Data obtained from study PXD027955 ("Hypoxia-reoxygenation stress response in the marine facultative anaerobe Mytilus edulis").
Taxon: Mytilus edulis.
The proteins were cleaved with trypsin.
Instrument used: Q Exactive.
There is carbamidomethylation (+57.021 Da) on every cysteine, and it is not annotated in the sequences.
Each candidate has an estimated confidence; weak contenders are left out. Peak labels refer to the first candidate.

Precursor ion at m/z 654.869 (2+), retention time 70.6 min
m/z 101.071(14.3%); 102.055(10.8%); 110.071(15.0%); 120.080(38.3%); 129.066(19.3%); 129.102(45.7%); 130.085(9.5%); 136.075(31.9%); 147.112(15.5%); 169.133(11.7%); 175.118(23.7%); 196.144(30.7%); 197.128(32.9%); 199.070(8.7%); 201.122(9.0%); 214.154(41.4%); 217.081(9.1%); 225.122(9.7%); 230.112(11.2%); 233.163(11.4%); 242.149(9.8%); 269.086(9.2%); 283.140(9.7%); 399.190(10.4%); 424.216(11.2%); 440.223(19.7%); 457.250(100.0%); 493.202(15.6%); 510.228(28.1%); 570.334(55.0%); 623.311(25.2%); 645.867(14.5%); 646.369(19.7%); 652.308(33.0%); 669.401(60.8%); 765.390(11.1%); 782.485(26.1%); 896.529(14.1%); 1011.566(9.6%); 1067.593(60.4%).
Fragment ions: 175.118 y(1), 457.250 y(5), 570.334 y(6), 669.401 y(7), 782.485 y(8), 896.529 y(9), 1067.593 y(11), 242.149 b(2), 440.223 y(5)-NH3, 225.122 b(2)-NH3, 510.228 b(5)-NH3, 623.311 b(6)-NH3, 101.071 a(1), 214.154 a(2), 645.867 parent-H2O 2+, 129.066 int. GA, 283.140 int. PGGA, 646.369 parent-H2O 2+ iso1
Suggested sequence: QIGNNLVIPGGAR
How sure: fairly confident
Mods: none
Elemental formula: C56H97N19O17
Calculated monoisotopic mass: 1307.7310 Da
Explained intensity: 58%
Observed mass: 1307.723 Da